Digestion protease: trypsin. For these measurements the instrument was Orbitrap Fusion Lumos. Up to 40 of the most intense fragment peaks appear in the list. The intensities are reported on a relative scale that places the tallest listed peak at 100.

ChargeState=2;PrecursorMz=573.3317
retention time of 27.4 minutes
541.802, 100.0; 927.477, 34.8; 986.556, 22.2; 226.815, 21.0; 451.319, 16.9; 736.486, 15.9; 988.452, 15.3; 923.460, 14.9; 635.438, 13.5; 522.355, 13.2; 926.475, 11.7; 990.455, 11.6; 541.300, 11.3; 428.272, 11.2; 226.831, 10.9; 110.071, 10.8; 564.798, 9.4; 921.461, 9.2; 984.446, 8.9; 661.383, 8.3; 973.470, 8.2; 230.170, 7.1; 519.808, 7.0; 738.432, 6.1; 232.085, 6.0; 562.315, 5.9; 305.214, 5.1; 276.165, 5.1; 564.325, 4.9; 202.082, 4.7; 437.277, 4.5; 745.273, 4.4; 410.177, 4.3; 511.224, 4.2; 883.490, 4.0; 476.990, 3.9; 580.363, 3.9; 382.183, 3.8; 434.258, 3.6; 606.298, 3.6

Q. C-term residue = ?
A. Lysine (K)

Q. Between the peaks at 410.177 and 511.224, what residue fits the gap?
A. A gap of 101.047 fits threonine (T), residue mass 101.048.

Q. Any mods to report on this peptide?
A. Yes; a TMTpro tag on K8.

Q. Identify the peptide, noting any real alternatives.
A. NSAHTLAK(tmtpro), near certain

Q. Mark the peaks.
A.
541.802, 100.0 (?); 927.477, 34.8 (?); 986.556, 22.2 (?); 226.815, 21.0 (?); 451.319, 16.9 (y1); 736.486, 15.9 (y4); 988.452, 15.3 (?); 923.460, 14.9 (?); 635.438, 13.5 (y3); 522.355, 13.2 (y2); 926.475, 11.7 (?); 990.455, 11.6 (?); 541.300, 11.3 (?); 428.272, 11.2 (y5-H2O²⁺); 226.831, 10.9 (?); 110.071, 10.8 (immonium H); 564.798, 9.4 (?); 921.461, 9.2 (?); 984.446, 8.9 (?); 661.383, 8.3 (?); 973.470, 8.2 (?); 230.170, 7.1 (?); 519.808, 7.0 (?); 738.432, 6.1 (?); 232.085, 6.0 (?); 562.315, 5.9 (?); 305.214, 5.1 (cleaved tag); 276.165, 5.1 (?); 564.325, 4.9 (precursor-H2O²⁺); 202.082, 4.7 (b2); 437.277, 4.5 (y5²⁺); 745.273, 4.4 (?); 410.177, 4.3 (b4); 511.224, 4.2 (b5); 883.490, 4.0 (?); 476.990, 3.9 (?); 580.363, 3.9 (?); 382.183, 3.8 (a4); 434.258, 3.6 (?); 606.298, 3.6 (b6-H2O)

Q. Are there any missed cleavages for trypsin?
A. No.

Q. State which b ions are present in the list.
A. b2, b4 and b5.